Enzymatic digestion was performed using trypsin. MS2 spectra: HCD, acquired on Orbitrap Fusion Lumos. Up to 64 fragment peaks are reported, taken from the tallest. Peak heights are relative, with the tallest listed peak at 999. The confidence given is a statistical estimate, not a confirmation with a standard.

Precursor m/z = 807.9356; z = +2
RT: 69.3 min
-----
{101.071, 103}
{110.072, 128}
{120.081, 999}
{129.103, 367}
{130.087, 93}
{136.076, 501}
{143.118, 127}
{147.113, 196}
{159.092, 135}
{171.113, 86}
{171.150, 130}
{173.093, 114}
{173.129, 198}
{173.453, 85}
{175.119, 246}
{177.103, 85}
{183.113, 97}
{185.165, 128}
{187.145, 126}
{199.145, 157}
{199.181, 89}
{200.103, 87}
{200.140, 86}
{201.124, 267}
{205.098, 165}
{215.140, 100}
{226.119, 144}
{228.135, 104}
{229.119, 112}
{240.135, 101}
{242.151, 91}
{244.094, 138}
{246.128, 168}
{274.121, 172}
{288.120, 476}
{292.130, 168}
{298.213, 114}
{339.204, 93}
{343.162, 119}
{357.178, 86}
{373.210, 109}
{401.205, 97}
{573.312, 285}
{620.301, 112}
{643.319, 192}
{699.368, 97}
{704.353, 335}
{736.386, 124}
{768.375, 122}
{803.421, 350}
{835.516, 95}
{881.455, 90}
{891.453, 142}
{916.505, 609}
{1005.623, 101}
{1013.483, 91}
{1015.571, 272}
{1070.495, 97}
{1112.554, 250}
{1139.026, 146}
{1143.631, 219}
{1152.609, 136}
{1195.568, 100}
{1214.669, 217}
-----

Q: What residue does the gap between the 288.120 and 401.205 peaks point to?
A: Subtraction gives 113.085, which matches the residue mass of leucine or isoleucine (L/I) (113.084).

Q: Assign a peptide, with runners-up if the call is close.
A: TADIAQVLVMGAQAAR (very strong)

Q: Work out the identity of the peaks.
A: 101.071 = imm. Q, 173.093 = b(2), 175.119 = y(1), 288.120 = b(3), 373.210 = a(4), 401.205 = b(4), 573.312 = y(6), 699.368 = b(7), 704.353 = y(7), 803.421 = y(8), 916.505 = y(9), 1015.571 = y(10), 1143.631 = y(11), 1152.609 = b(12)-18, 1214.669 = y(12)

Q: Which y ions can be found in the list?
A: y1, y6, y7, y8, y9, y10, y11 and y12.